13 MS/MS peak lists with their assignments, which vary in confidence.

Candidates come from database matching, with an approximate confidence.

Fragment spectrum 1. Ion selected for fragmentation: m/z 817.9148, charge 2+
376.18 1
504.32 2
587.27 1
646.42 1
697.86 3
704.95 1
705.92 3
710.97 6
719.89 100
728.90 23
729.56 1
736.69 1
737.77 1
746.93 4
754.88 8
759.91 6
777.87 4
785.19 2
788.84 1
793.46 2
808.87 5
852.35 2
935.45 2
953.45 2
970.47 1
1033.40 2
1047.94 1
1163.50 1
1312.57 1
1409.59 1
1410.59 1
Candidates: unknown

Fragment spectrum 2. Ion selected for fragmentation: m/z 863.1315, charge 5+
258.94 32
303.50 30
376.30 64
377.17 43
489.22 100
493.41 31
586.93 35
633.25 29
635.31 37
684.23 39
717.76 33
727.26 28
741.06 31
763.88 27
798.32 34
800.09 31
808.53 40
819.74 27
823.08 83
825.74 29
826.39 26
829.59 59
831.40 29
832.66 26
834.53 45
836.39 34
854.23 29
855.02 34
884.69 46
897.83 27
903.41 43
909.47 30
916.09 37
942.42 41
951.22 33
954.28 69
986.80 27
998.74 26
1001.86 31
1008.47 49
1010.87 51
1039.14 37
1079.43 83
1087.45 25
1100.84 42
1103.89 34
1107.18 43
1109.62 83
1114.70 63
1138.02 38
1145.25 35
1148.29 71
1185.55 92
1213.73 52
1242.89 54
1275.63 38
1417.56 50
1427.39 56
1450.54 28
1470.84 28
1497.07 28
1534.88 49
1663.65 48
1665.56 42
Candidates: no confident match

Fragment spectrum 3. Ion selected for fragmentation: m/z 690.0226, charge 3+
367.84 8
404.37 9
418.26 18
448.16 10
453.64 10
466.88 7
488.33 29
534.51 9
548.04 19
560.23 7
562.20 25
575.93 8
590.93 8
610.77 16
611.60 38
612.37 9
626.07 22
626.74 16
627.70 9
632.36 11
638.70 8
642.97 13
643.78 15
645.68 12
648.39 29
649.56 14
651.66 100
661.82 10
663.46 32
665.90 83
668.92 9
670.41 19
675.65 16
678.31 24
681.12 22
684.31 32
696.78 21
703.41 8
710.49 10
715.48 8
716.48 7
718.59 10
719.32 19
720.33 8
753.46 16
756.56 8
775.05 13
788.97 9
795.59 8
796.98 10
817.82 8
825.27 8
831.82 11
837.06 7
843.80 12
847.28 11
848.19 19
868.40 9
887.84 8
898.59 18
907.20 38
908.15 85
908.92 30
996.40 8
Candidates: {"(tmt)-K(tmt)FTAS(ph)FEASLSGER": 0.99}
Mass error: +0.8 ppm
Share of listed intensity explained: 21%
Residues whose order the peaks leave open: K1-F2, A4-F6, S9-L10, S11-R14
Peaks accounted for: [(684.31, "p-H2O+++"), (648.39, "y6"), (488.33, "b5-H3PO4++"), (848.19, "y8"), (719.32, "y7"), (898.59, "b13-H3PO4++"), (418.26, "b3++"), (610.77, "b6++"), (675.65, "b7++"), (649.56, "y6 13C"), (661.82, "b8-H3PO4++"), (448.16, "y4"), (367.84, "b2++"), (720.33, "y7 13C")]

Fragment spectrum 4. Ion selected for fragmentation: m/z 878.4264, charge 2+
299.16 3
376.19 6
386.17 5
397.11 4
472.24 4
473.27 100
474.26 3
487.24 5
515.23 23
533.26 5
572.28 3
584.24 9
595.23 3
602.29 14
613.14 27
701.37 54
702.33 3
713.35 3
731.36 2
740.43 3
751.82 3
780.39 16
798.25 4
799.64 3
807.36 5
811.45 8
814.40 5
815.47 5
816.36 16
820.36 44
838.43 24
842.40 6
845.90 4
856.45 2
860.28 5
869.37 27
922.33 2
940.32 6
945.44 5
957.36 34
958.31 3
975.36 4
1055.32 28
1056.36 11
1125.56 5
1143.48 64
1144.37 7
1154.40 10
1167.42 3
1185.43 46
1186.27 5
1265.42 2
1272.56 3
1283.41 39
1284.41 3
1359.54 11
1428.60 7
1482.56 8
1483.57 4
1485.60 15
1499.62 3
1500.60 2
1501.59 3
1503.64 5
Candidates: {"(tmt)-S(ph)SEPTEDVEPK(tmt)": 0.98}
Mass error: +0.1 ppm
Share of listed intensity explained: 74%
Residues whose order the peaks leave open: P4-T5
Peaks accounted for: [(473.27, "y2"), (1143.48, "y8"), (701.37, "y4"), (1185.43, "b9-H3PO4"), (1283.41, "b9"), (957.36, "b7-H3PO4"), (1055.32, "b7"), (869.37, "p-H2O++"), (613.14, "b3"), (515.23, "b3-H3PO4"), (816.36, "y5"), (602.29, "y3"), (1359.54, "y10"), (1154.40, "b8"), (584.24, "y3-H2O"), (811.45, "b5"), (1144.37, "y8 13C"), (940.32, "b6"), (376.19, "y1"), (842.40, "b6-H3PO4"), (1186.27, "b9-H3PO4 13C"), (1125.56, "y8-H2O"), (945.44, "y6"), (386.17, "b2-H3PO4"), (397.11, "b1"), (595.23, "b3-H2O"), (1272.56, "y9"), (702.33, "y4 13C"), (958.31, "b7-H3PO4 13C"), (1284.41, "b9 13C"), (474.26, "y2 13C"), (713.35, "b5-H3PO4"), (572.28, "y8++"), (922.33, "b6-H2O"), (1265.42, "b9-H2O")]

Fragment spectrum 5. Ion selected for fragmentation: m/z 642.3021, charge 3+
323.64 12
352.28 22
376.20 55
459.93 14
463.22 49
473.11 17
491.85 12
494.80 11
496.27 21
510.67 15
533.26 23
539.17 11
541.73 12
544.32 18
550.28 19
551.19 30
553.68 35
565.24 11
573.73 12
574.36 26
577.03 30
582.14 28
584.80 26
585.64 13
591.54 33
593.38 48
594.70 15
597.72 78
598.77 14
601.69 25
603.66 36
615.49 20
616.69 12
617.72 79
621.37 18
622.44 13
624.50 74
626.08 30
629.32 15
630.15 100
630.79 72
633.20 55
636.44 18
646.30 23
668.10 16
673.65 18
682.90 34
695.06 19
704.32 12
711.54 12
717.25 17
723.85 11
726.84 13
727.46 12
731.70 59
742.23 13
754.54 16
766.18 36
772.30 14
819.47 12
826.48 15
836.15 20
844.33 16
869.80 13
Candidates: {"(tmt)-VSETES(ph)FDGNSSK(tmt)": 0.90}
Mass error: -1.2 ppm
Share of listed intensity explained: 19%
Residues whose order the peaks leave open: V1-T4, E5-N10
Peaks accounted for: [(731.70, "b11++"), (376.20, "y1"), (463.22, "y2"), (553.68, "b8-H3PO4++"), (682.90, "b11-H3PO4++"), (646.30, "b4"), (496.27, "b7-H3PO4++"), (550.28, "y3"), (636.44, "p-H2O+++")]

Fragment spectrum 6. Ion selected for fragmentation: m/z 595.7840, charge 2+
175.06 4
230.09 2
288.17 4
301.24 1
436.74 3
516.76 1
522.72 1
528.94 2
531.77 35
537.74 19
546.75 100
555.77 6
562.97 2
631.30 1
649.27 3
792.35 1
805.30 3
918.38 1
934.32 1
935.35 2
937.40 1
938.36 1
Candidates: {"(tmt)-ASSSSSS(ph)IR": 0.50, "(tmt)-ASSSSS(ph)SIR": 0.25, "(tmt)-ASS(ph)SSSSIR": 0.05, "(tmt)-AS(ph)SSSSSIR": 0.05}
Positional isomers that this scan does not fully resolve.
Peaks accounted for under the best match: [(546.75, "p-H3PO4++"), (288.17, "y2"), (175.06, "y1"), (805.30, "b7-H3PO4"), (436.74, "y8-H2O++"), (649.27, "b5"), (918.38, "b8-H3PO4"), (792.35, "y8-H3PO4"), (631.30, "b5-H2O")]

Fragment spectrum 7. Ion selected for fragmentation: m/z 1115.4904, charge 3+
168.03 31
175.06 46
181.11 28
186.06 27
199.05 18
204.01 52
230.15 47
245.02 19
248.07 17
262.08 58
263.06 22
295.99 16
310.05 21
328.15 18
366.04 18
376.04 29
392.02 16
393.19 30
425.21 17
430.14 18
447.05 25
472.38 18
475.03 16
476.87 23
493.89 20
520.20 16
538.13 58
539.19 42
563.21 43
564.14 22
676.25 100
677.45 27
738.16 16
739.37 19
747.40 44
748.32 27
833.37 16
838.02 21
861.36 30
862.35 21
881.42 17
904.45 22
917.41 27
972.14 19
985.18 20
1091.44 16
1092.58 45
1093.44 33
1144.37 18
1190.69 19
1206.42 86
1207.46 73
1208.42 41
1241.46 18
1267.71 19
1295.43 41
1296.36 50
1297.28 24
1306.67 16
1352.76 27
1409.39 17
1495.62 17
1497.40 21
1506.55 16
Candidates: {"(tmt)-YGLLANTEDPTEM(ox)ASLDS(ph)DEETVFESR": 0.50, "(tmt)-YGLLANTEDPTEM(ox)ASLDSDEET(ph)VFESR": 0.35, "(tmt)-YGLLANTEDPTEM(ox)AS(ph)LDSDEETVFESR": 0.10}
Positional isomers that this scan does not fully resolve.
Peaks accounted for under the best match: [(676.25, "b4"), (1206.42, "b9"), (1207.46, "b9 13C"), (538.13, "y4"), (262.08, "y2"), (175.06, "y1"), (747.40, "b5"), (563.21, "b3"), (1295.43, "y11-H3PO4"), (393.19, "b1"), (861.36, "b6"), (677.45, "b4 13C"), (748.32, "b5 13C"), (862.35, "b6 13C"), (1190.69, "b20-H3PO4++"), (245.02, "y2-NH3"), (1495.62, "y13-H3PO4"), (738.16, "y6"), (1091.44, "b8"), (1506.55, "y12"), (520.20, "y4-H2O")]

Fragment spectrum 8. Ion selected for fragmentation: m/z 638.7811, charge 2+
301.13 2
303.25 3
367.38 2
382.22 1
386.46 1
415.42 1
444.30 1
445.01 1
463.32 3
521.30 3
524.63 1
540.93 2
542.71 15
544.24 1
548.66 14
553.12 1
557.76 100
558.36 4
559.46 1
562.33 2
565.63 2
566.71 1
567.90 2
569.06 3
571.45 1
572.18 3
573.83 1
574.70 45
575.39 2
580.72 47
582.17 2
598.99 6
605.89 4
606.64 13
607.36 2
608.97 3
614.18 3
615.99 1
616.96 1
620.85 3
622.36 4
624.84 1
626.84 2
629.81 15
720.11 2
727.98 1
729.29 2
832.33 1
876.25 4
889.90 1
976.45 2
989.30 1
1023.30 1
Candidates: unknown

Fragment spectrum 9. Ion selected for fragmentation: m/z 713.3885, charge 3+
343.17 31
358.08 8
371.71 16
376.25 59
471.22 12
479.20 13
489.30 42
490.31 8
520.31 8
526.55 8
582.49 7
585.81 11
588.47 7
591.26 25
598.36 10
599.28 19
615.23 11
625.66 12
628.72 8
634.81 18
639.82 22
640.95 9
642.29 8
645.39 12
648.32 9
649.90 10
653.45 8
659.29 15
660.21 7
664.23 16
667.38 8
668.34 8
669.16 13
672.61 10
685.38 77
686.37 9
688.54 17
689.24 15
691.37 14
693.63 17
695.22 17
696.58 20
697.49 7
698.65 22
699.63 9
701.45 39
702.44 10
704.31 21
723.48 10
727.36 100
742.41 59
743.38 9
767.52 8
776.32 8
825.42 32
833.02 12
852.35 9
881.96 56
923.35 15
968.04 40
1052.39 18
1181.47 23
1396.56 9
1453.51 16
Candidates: {"(tmt)-LLS(ph)TQAEESQGPVLK(tmt)": 0.70, "(tmt)-LLST(ph)QAEESQGPVLK(tmt)": 0.25}
Positional isomers that this scan does not fully resolve.
Peaks accounted for under the best match: [(727.36, "b11++"), (685.38, "y4"), (742.41, "y5"), (376.25, "y1"), (881.96, "b14++"), (489.30, "y2"), (825.42, "b13++ or b6-H3PO4"), (343.17, "b1"), (591.26, "b8++"), (1181.47, "b8"), (599.28, "y9-H2O++"), (1052.39, "b7"), (634.81, "b9++ or y10-H2O++"), (1453.51, "b11"), (371.71, "y5++"), (923.35, "b6"), (479.20, "y7++"), (471.22, "y2-H2O or y7-NH3++"), (833.02, "b14-H3PO4++ or y13-H2O++"), (585.81, "b9-H3PO4++"), (649.90, "b10-H3PO4++"), (1396.56, "b10"), (743.38, "y5 13C"), (852.35, "b5"), (686.37, "y4 13C"), (668.34, "y4-NH3"), (776.32, "b13-H3PO4++ or b12++"), (667.38, "y4-H2O"), (358.08, "y1-H2O"), (526.55, "b7++"), (490.31, "y2 13C"), (588.47, "y3")]

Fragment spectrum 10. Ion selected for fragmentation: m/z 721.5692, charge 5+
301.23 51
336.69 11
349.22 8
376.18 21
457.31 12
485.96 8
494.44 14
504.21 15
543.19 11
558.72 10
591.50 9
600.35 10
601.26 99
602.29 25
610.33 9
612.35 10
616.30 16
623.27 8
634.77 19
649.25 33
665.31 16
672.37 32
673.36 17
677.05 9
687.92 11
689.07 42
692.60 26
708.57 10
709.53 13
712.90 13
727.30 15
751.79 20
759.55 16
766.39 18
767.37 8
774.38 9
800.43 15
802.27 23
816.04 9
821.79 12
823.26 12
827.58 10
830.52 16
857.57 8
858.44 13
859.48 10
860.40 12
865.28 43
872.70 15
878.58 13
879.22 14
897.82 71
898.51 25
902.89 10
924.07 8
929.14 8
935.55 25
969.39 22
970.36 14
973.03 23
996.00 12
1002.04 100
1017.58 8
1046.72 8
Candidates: {"(tmt)-TVLS(ph)LFDEEEDK(tmt)M(ox)EDQNIIQAPQK(tmt)": 0.80, "(tmt)-T(ph)VLSLFDEEEDK(tmt)M(ox)EDQNIIQAPQK(tmt)": 0.20}
Positional isomers that this scan does not fully resolve.
Peaks accounted for under the best match: [(601.26, "y3"), (301.23, "y3++"), (672.37, "y4"), (602.29, "y3 13C"), (973.03, "b12++"), (376.18, "y1"), (673.36, "y4 13C"), (830.52, "y12++"), (504.21, "y2"), (800.43, "y5"), (823.26, "b5"), (543.19, "b3"), (612.35, "b4-H3PO4"), (924.07, "b12-H3PO4++"), (485.96, "b6++"), (1046.72, "b13++")]

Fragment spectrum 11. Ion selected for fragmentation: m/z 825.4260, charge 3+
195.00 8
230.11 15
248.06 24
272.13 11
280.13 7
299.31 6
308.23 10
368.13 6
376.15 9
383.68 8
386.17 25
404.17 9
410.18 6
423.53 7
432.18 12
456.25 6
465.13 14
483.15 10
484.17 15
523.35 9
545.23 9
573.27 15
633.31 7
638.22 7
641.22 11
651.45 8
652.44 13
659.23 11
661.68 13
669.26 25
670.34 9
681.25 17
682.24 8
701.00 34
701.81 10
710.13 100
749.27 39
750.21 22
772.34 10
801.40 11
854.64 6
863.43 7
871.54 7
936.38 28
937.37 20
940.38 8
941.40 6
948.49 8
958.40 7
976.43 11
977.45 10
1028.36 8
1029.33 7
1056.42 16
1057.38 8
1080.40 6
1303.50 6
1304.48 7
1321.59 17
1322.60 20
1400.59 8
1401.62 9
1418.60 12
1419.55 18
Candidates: no confident match

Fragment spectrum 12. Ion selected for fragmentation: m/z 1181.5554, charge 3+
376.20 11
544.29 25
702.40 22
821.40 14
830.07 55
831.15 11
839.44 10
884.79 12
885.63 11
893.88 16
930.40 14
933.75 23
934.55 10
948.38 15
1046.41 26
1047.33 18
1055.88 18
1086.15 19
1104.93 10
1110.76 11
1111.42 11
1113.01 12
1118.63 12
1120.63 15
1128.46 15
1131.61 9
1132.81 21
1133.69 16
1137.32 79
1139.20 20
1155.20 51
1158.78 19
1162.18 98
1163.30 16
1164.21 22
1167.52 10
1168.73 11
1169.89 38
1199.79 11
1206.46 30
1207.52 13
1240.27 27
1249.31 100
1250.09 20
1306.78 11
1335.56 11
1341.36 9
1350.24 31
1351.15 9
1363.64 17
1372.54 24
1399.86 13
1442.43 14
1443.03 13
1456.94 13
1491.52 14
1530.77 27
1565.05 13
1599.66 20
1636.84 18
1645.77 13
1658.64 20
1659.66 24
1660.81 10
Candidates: {"(tmt)-SS(ph)FNVSDVARPEAAGSPPEEGGC(cam)TEGTPAK(tmt)": 0.55, "(tmt)-S(ph)SFNVSDVARPEAAGSPPEEGGC(cam)TEGTPAK(tmt)": 0.25, "(tmt)-SSFNVS(ph)DVARPEAAGSPPEEGGC(cam)TEGTPAK(tmt)": 0.15}
Positional isomers that this scan does not fully resolve.
Peaks accounted for under the best match: [(1249.31, "y23++"), (830.07, "y14++"), (1155.20, "y21-H2O++"), (1350.24, "y25++"), (1206.46, "y10"), (1046.41, "b7"), (544.29, "y3"), (1659.66, "y14 13C"), (1372.54, "b10"), (702.40, "y5"), (1164.21, "y21++"), (1658.64, "y14"), (1086.15, "y20++"), (1047.33, "b7 13C"), (893.88, "b16-H3PO4++"), (1128.46, "b8-NH3"), (948.38, "b7-H3PO4"), (1456.94, "y27++"), (1207.52, "y10 13C"), (1399.86, "y26++"), (1306.78, "y24++"), (1335.56, "y11"), (1199.79, "y22++"), (376.20, "y1"), (1104.93, "b19++")]

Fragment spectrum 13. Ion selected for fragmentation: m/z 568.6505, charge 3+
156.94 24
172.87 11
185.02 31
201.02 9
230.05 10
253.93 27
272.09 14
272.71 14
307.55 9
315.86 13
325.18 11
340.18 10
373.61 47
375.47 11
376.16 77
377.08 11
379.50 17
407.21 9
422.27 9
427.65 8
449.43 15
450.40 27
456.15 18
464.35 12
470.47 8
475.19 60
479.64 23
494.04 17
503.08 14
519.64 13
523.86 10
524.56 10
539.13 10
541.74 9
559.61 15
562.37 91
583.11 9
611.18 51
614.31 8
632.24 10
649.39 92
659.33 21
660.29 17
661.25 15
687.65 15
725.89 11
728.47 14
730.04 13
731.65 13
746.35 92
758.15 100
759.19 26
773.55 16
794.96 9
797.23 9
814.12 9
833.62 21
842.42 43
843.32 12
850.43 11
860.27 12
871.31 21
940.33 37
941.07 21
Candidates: {"(tmt)-S(ph)TIFISPSSVK(tmt)": 0.70, "(tmt)-ST(ph)IFISPSSVK(tmt)": 0.30}
Positional isomers that this scan does not fully resolve.
Peaks accounted for under the best match: [(758.15, "b4"), (746.35, "y5"), (649.39, "y4"), (562.37, "y3"), (376.16, "y1"), (475.19, "y2"), (611.18, "b3"), (373.61, "y5++"), (759.19, "b4 13C"), (479.64, "b6++ or b7-H3PO4++"), (871.31, "b5"), (377.08, "y1 13C"), (632.24, "y4-NH3"), (583.11, "a3"), (470.47, "b6-H2O++")]

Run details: The sample analysed here came from Homo sapiens. Acquired on Orbitrap Fusion. Fragment m/z values are accurate only to about 0.5.